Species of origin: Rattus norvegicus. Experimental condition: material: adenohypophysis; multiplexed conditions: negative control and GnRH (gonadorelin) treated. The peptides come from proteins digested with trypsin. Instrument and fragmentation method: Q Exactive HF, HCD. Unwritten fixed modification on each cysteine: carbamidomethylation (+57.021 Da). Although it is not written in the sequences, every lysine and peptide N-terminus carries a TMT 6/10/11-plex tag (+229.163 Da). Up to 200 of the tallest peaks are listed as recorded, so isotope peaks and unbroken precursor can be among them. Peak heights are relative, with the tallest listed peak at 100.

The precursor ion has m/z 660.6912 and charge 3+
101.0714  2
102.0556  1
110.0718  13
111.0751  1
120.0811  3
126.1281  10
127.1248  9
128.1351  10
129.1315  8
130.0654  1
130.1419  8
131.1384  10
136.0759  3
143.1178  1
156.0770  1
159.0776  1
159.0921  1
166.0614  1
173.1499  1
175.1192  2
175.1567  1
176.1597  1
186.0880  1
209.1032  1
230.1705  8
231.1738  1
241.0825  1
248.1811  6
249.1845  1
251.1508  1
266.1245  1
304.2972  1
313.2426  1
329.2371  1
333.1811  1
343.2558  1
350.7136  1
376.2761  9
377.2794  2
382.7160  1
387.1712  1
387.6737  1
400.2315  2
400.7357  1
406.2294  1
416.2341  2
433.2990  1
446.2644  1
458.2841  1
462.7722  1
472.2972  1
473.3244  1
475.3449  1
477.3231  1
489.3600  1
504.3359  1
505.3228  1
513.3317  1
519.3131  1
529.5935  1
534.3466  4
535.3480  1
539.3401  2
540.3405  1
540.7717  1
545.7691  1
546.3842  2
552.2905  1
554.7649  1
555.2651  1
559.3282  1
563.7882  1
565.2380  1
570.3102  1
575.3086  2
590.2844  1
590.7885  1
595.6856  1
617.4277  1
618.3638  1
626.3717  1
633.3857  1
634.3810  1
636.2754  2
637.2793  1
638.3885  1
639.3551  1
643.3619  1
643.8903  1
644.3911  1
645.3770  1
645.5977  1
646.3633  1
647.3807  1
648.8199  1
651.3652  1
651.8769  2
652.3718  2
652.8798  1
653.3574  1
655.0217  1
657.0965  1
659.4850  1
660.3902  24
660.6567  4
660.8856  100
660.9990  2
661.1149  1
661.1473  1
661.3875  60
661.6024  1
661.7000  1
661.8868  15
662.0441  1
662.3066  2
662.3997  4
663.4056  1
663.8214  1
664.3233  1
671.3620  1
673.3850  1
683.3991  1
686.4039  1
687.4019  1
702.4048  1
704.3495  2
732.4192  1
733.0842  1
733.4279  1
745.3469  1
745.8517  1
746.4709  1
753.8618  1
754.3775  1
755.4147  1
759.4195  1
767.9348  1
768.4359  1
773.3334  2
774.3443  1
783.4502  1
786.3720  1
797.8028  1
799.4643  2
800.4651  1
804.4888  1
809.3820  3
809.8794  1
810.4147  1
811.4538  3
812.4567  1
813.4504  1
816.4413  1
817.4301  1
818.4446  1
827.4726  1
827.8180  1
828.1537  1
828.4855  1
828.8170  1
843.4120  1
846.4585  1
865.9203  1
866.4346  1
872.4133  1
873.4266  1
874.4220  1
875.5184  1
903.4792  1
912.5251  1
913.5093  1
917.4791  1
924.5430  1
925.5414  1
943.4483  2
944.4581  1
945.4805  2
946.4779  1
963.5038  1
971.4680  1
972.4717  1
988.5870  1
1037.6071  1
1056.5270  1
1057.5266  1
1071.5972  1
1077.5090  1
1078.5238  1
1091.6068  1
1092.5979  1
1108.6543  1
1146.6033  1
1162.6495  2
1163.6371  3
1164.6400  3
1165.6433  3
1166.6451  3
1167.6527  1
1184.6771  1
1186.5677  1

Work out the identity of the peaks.
ion	m/z
imm Q	101.0714
imm E	102.0556
imm H	110.0718
imm H 13C	111.0751
reporter ion	126.1281
reporter ion	127.1248
reporter ion	128.1351
reporter ion	129.1315
reporter ion	130.1419
reporter ion	131.1384
y1	175.1192
whole tag	230.1705
whole tag 13C	231.1738
y7(2+)	387.1712
y7(2+) 13C	387.6737
b2	472.2972
y5	565.2380
b4	626.3717
y6	636.2754
y6 13C	637.2793
prec-17(3+)	655.0217
b5	683.3991
y7	773.3334
b6	811.4538
b6 13C	812.4567
y8	872.4133
b16(2+)	903.4792
b7	924.5430
b7 13C	925.5414
y9	943.4483
y9 13C	944.4581
b8	1037.6071
y10	1056.5270
y10 13C	1057.5266
b9	1108.6543

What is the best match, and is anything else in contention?
ELPGGQLLAVHAGSMDR
Reliability: 99%